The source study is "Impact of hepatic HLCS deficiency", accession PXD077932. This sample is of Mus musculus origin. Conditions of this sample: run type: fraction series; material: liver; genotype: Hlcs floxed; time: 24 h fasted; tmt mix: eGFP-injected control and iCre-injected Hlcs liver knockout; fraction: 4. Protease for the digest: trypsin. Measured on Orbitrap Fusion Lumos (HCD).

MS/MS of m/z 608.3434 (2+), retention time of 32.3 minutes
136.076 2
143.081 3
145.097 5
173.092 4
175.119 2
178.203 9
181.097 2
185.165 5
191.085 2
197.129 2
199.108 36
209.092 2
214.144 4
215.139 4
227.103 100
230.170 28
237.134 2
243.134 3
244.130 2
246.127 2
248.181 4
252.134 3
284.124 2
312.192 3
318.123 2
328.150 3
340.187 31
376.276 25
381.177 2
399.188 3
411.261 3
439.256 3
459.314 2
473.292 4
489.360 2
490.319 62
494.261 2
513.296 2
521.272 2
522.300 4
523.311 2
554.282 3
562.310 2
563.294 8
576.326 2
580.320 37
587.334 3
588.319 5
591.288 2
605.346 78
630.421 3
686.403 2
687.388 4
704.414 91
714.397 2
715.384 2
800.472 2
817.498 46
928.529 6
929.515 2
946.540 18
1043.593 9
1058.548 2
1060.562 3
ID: ATPEIVDNK(tmt)
Probability correct: 0.99
Mods: a TMT 6/10/11-plex tag on K9; Share of listed intensity explained: 83%; Bonds covered: 7 of 8; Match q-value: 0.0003
Labelled peaks: internal-PE = 227.103, y4+ = 704.414, y3+ = 605.346, y2+ = 490.319, y5+ = 817.498, internal-TP = 199.108, internal-PEI = 340.187, cleaved tag = 230.170, y1+ = 376.276, y6+ = 946.540, y7+ = 1043.593, y6-H2O+ = 928.529, y3-NH3+ = 588.319, a2+ = 145.097, internal-EI-CO = 215.139, y2-NH3+ = 473.292, y4-NH3+ = 687.388, y7++ = 522.300, b2+ = 173.092, internal-TPE = 328.150, internal-EI = 243.134, b4+ = 399.188, internal-PEIV = 439.256, y3-H2O+ = 587.334, b3-H2O+ = 252.134, internal-PEIVD = 554.282, y5-NH3+ = 800.472, y4-H2O+ = 686.403, internal-TP-H2O = 181.097, y6-NH3+ = 929.515, b5-H2O+ = 494.261, internal-PE-H2O = 209.092, b4-H2O+ = 381.177, y7-H2O++ = 513.296